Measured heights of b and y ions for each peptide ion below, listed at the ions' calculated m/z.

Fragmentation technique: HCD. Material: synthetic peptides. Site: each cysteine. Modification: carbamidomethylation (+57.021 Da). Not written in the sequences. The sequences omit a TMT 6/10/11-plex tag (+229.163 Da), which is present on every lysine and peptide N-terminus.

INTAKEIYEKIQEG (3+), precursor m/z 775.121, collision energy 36
343.254 44 b1
457.297 22 b2
493.824 22 b5²⁺
558.345 100 b3
614.887 56 b7²⁺
629.382 22 b4
696.419 33 b8²⁺
760.940 44 b9²⁺
803.482 33 y5
883.509 22 y11²⁺
932.525 22 y6
934.032 11 y12²⁺
991.054 33 y13²⁺
1095.588 33 y7
1208.672 11 y8

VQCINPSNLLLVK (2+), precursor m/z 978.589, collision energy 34
329.239 51 b1
376.276 100 y1
457.297 34 b2
475.344 49 y2
588.428 38 y3
617.328 33 b3
701.512 17 y4
730.412 32 b4
814.596 6 y5
844.455 58 b5
928.639 5 y6
941.508 2 b6
1015.671 3 y7
1028.540 4 b7
1112.724 29 y8
1142.583 7 b8
1226.767 13 y9
1255.667 9 b9
1339.851 3 y10
1368.751 7 b10
1481.835 5 b11
1499.882 2 y11
1580.903 3 b12
1627.940 1 y12

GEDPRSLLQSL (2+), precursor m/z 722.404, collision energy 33
416.234 2 b2
531.261 100 b3
549.311 1 b8²⁺
613.341 3 b9²⁺
656.857 2 b10²⁺
913.547 52 y8

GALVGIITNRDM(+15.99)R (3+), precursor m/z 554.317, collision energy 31
175.119 6 y1
322.154 58 y2
358.229 1 b2
471.313 4 b3
570.381 2 b4
612.885 2 b10²⁺
627.403 8 b5
670.398 100 b11²⁺
740.487 5 b6
743.916 2 b12²⁺

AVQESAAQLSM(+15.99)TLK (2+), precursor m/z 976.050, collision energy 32
301.207 61 b1
376.276 100 y1
400.276 69 b2
489.360 43 y2
528.334 39 b3
590.407 33 y3
657.377 53 b4
737.443 8 y4
744.409 43 b5
815.446 49 b6
824.475 25 y5
886.483 52 b7
937.559 16 y6
1014.542 64 b8
1065.618 12 y7
1127.626 41 b9
1136.655 13 y8
1207.692 8 y9
1214.658 23 b10
1294.724 13 y10
1361.693 3 b11
1423.766 9 y11
1462.741 6 b12
1551.825 11 y12
1575.825 6 b13
1650.893 4 y13

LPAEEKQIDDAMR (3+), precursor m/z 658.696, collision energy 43
175.119 79 y1
306.159 8 y2
343.254 74 b1
377.197 100 y3
440.307 3 b2
492.223 58 y4
511.344 10 b3
563.847 10 b6²⁺
603.329 4 y8²⁺
607.250 8 y5
627.877 8 b7²⁺
640.387 9 b4
667.850 4 y9²⁺
720.334 6 y6
732.372 2 y10²⁺
741.932 4 b9²⁺
767.890 3 y11²⁺
769.429 4 b5
799.445 11 b10²⁺
816.417 19 y12²⁺
834.964 2 b11²⁺
848.393 4 y7
900.484 3 b12²⁺

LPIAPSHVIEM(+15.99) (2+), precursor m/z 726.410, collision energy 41
166.053 14 y1
295.096 3 y2
343.254 52 b1
440.307 6 b2
473.290 19 b7²⁺
522.824 5 b8²⁺
553.391 31 b3
624.428 100 b4
721.481 5 b5
808.513 80 b6
945.572 5 b7

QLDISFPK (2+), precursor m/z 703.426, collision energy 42
358.229 53 b1
376.276 17 y1
471.313 14 b2
473.328 100 y2
586.340 80 b3
620.397 13 y3
699.424 16 b4
707.429 14 y4
786.456 23 b5
820.513 10 y5
933.524 7 b6
935.540 4 y6
1048.624 4 y7

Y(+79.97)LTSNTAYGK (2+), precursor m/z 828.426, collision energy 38
376.276 45 y1
433.297 90 y2
473.200 100 b1
586.284 39 b2
596.361 59 y3
667.398 35 y4
687.332 22 b3
768.445 24 y5
774.364 7 b4
882.488 18 y6
888.407 23 b5
969.520 23 y7
989.454 8 b6
1060.491 7 b7
1070.568 23 y8
1183.652 17 y9
1223.555 12 b8
1280.576 5 b9

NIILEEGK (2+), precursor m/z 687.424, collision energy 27
344.213 59 b1
376.276 23 y1
433.297 74 y2
457.297 94 b2
562.340 53 y3
570.381 100 b3
683.465 50 b4
691.382 69 y4
804.466 82 y5
812.508 41 b5
917.551 72 y6
941.551 38 b6
1030.635 24 y7

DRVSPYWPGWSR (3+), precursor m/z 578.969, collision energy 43
175.119 66 y1
251.153 27 b2²⁺
262.151 9 y2
300.687 3 b3²⁺
301.656 12 y5²⁺
344.203 12 b4²⁺
345.197 11 b1
392.729 8 b5²⁺
474.261 27 b6²⁺
501.298 7 b2
505.252 34 y4
567.301 19 b7²⁺
602.305 100 y5
615.827 4 b8²⁺
644.338 9 b9²⁺
687.399 2 b4
695.854 5 y11²⁺
737.377 5 b10²⁺
784.451 3 b5
788.384 17 y6
947.515 14 b6
951.447 6 y7
1048.500 7 y8
1133.594 3 b7
1135.532 4 y9

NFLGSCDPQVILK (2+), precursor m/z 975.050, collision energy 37
344.213 55 b1
376.276 61 y1
489.360 50 y2
491.282 61 b2
602.444 40 y3
604.366 41 b3
661.387 21 b4
701.512 15 y4
748.419 15 b5
829.571 3 y5
908.450 9 b6
926.624 77 y6
1023.477 100 b7
1041.651 4 y7
1120.529 2 b8
1201.681 3 y8
1248.588 16 b9
1288.713 3 y9
1345.735 8 y10
1347.656 9 b10
1458.819 3 y11
1460.740 5 b11
1573.825 2 b12
1605.887 1 y12

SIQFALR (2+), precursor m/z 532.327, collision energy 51
175.119 84 y1
288.203 8 y2
317.202 68 b1
359.240 6 y3
430.286 76 b2
506.309 5 y4
558.345 100 b3
634.367 4 y5
705.413 14 b4
747.451 2 y6
776.450 2 b5

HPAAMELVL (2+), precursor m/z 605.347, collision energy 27
231.170 8 y2
303.682 6 b4²⁺
367.229 5 b1
369.202 6 b5²⁺
433.723 100 b6²⁺
490.265 79 b7²⁺
535.319 3 b3
539.799 8 b8²⁺
737.397 3 b5
866.439 13 b6
979.523 11 b7